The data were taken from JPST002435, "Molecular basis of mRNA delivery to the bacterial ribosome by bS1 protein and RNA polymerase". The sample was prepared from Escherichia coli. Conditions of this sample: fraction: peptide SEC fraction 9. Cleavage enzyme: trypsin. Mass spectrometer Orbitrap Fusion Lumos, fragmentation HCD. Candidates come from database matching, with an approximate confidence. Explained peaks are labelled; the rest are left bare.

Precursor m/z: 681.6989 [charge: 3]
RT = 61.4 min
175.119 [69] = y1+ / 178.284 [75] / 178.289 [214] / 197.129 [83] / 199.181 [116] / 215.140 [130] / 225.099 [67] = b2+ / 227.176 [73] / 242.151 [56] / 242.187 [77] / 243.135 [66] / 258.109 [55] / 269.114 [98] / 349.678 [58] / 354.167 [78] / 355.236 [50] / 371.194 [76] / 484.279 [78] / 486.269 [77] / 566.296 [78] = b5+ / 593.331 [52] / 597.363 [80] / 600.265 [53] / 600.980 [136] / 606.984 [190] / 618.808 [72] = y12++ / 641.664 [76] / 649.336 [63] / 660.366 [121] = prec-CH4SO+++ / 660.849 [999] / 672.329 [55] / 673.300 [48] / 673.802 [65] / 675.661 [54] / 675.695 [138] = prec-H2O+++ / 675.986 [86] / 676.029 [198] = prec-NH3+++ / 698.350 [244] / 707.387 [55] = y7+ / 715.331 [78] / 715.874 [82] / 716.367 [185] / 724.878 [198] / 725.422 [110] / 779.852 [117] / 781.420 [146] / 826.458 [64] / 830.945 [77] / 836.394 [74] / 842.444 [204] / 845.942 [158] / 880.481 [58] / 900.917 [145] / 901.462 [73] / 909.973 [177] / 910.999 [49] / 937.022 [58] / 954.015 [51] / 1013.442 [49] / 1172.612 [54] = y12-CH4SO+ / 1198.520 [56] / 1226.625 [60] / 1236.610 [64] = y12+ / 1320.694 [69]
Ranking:
1) HSDIILKPLDGM(ox)GGASIFR, 90%
Modified residues: oxidation on M12
Formula: C90H147N25O27S
Mass error: +6.3 ppm
Matched intensity: 13%
Bonds covered: 5 of 18
From protein: Glutathione synthetase (gshB, P58578)
Residues: 154-172
Protein's organism: Escherichia coli
Measured neutral mass: 2042.075 Da